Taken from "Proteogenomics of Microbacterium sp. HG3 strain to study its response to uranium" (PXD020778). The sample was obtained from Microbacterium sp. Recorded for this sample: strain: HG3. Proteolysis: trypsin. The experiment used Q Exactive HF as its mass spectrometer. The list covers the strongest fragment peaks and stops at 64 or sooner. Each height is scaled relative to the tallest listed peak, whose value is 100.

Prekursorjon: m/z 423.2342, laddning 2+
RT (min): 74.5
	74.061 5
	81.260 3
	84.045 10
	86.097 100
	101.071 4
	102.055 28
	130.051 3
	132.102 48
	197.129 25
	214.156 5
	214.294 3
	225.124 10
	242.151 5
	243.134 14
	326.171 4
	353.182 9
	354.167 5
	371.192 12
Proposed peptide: QIEITEI (0.90)
Mods: none | Formula: C37H64N8O14 | Monoisotopic mass: 844.4542 Da | Precursor mass error: -0.4 ppm | Explained intensity: 87% | Backbone bonds with an ion: 3 of 6
What each peak is:
m/z 74.061: T immonium
m/z 84.045: E-H2O immonium
m/z 86.097: L/I immonium
m/z 101.071: a1
m/z 102.055: E immonium
m/z 132.102: y1
m/z 214.156: a2
m/z 225.124: b2-NH3
m/z 242.151: b2
m/z 243.134: y2-H2O
m/z 353.182: b3-H2O
m/z 354.167: b3-NH3
m/z 371.192: b3